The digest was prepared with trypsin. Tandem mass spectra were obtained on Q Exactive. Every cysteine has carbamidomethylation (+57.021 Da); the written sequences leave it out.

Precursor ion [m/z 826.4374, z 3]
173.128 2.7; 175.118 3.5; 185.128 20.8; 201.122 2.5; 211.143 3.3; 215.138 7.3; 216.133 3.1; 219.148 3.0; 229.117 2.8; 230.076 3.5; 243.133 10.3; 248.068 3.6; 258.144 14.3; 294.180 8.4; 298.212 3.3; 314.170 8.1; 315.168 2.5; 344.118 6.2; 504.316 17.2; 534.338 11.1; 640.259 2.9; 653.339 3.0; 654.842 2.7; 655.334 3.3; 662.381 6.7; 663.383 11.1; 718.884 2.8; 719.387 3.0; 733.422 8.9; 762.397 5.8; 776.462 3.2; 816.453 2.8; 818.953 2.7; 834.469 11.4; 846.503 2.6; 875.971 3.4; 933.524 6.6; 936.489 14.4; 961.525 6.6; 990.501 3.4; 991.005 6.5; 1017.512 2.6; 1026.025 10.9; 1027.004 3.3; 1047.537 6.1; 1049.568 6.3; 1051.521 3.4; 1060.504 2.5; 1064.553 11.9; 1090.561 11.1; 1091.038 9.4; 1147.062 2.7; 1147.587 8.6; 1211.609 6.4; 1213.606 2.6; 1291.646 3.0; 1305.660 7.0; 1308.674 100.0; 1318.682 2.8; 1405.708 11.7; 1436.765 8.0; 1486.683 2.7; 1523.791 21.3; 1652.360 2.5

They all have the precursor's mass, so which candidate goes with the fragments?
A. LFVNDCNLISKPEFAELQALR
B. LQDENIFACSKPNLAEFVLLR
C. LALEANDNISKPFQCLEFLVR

LALEANDNISKPFQCLEFLVR, option C. In terms of matched b and y ions, the counts are 1 for A, 2 for B and 20 for C.

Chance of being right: 99%
Peak labels:
m/z 173.128: IS-CO internal
m/z 175.118: y1+
m/z 185.128: b2+
m/z 201.122: IS internal
m/z 215.138: LE-CO internal
m/z 216.133: SK internal
m/z 230.076: ND internal
m/z 243.133: LE internal
m/z 298.212: b3+
m/z 314.170: ALE internal
m/z 315.168: NIS internal
m/z 344.118: NDN internal
m/z 534.338: y4+
m/z 654.842: y10++
m/z 663.383: y5+
m/z 718.884: y11++
m/z 719.387: y11++ M+1
m/z 762.397: y12++
m/z 776.462: y6+
m/z 818.953: y13++
m/z 875.971: y14++
m/z 936.489: y7+
m/z 990.501: y16++
m/z 991.005: y16++ M+1
m/z 1017.512: y17-NH3++
m/z 1026.025: y17++
m/z 1047.537: y8-NH3+
m/z 1064.553: y8+
m/z 1090.561: y18++
m/z 1211.609: y9+
m/z 1291.646: y10-NH3+
m/z 1308.674: y10+
m/z 1436.765: y11+
m/z 1523.791: y12+